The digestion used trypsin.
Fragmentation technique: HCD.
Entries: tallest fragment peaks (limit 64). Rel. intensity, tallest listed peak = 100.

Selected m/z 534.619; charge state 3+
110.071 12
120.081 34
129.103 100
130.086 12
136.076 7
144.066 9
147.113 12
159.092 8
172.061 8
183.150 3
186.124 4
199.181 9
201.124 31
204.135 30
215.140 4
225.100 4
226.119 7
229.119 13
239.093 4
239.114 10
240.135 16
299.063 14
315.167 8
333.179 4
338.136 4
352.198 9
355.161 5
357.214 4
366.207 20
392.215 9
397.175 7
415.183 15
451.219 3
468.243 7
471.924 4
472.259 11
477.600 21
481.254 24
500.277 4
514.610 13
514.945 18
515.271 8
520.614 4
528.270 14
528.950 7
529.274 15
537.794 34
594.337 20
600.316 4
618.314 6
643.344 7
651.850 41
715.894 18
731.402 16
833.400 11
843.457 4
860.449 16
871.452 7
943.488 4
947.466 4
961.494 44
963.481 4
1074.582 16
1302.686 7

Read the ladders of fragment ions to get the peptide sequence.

Precursor: m/z 534.619; charge: 3+; neutral mass: 1600.835 Da.

For the y series, read from the C-terminus and start from water plus a proton (19.018):
y1 147.113: +128.095 = K
y2 204.135: +57.022 = G
y3 333.179: +129.044 = E
y? 731.402: +398.223 = a stretch of undetermined residues
y? 860.449: +129.047 = E
y? 961.494: +101.045 = T
y? 1074.582: +113.088 = L/I
y? 1302.686: +228.104 = a gap (could be D + L/I, or E + V, or M + P, or N + N, in either order)
Gap between the last y ion and the whole peptide (MH+): 299.16 = a gap (could be L/I + W, in either order)

b series, read from the N-terminus, beginning at a proton (1.007):
b? 172.061: +171.054 = a gap (could be G + N, in either order)
b? 415.183: +243.122 = a gap (could be D + K, or R + S, in either order)
b? 528.270: +113.087 = L/I

From b 172.061, y 1302.686 and the neutral mass: 128.10 = K
From b 415.183, y 1302.686 and the neutral mass: 115.02 = D

Partial sequence: <gap 171.054>KDLLTE<gap 398.223>EGK. Each L may be isoleucine.

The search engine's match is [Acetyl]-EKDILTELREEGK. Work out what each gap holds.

[Acetyl]-E weighs 171.053, for the gap of 171.054.
LRE weighs 398.228, for the gap of 398.223.
The whole peptide comes to 1600.831 Da, against 1600.835 measured.

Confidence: high
Fragment ions:
147.113 y1
204.135 y2
333.179 y3
731.402 y6
366.207 y6^2
860.449 y7
961.494 y8
481.254 y8^2
1074.582 y9
537.794 y9^2
594.337 y10^2
1302.686 y11
651.850 y11^2
715.894 y12^2
477.600 y12^3
172.061 b1
415.183 b3
528.270 b4
129.103 y1-H2O
130.086 y1-NH3
186.124 y2-H2O
315.167 y3-H2O
600.316 y5-H2O
943.488 y8-H2O
397.175 b3-H2O
144.066 a1
201.124 DI-CO internal
215.140 LT internal
229.119 DI internal
357.214 KDI internal